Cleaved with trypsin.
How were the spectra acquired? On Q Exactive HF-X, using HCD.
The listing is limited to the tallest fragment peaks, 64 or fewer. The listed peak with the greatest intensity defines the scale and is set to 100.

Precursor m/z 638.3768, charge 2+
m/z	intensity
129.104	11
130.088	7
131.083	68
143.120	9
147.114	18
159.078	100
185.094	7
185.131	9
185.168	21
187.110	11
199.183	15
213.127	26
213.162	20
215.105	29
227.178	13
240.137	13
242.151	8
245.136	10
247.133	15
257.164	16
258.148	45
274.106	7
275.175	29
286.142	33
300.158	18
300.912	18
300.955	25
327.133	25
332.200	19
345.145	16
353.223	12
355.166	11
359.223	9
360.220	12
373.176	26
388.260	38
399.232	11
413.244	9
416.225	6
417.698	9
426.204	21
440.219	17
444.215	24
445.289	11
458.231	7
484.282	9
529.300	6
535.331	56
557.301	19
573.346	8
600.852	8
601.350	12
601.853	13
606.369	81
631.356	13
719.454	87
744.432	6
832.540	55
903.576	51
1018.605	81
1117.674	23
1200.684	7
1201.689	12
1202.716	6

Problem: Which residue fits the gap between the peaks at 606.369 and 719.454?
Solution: Here the gap is 113.085, a match for leucine or isoleucine (L/I) with its residue mass of 113.084.

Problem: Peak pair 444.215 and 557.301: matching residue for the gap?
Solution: A residue mass of 113.084, that of leucine or isoleucine (L/I), matches the observed gap of 113.086.

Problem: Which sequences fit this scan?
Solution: {"SAVDALIAFLQK": "99%"}

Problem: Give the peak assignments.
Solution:
m/z 129.10: y1-H2O
m/z 130.09: y1-NH3
m/z 131.08: a2
m/z 147.11: y1
m/z 159.08: b2
m/z 185.13: AL internal
m/z 187.11: VD-CO internal
m/z 199.18: LI-CO internal
m/z 215.11: VD internal
m/z 227.18: LI internal
m/z 240.14: b3-H2O
m/z 242.15: LQ internal
m/z 257.16: y2-H2O
m/z 258.15: b3
m/z 275.18: y2
m/z 286.14: AVD internal
m/z 300.16: DAL internal
m/z 332.20: IAF internal
m/z 355.17: b4-H2O
m/z 373.18: b4
m/z 388.26: y3
m/z 413.24: DALI internal
m/z 426.20: b5-H2O
m/z 444.22: b5
m/z 445.29: LIAF internal
m/z 529.30: a6
m/z 535.33: y4
m/z 557.30: b6
m/z 606.37: y5
m/z 719.45: y6
m/z 832.54: y7
m/z 903.58: y8
m/z 1018.61: y9
m/z 1117.67: y10

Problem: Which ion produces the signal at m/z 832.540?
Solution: The signal at m/z 832.540 corresponds to y7, namely the last 7 residues (LIAFLQK), charge 1+.

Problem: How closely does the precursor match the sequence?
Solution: Against the calculated m/z of 638.3690, the error is +12.2 ppm.

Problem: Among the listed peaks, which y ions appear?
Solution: y1, y2, y3, y4, y5, y6, y7, y8, y9 and y10.

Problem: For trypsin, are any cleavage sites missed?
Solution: There are none.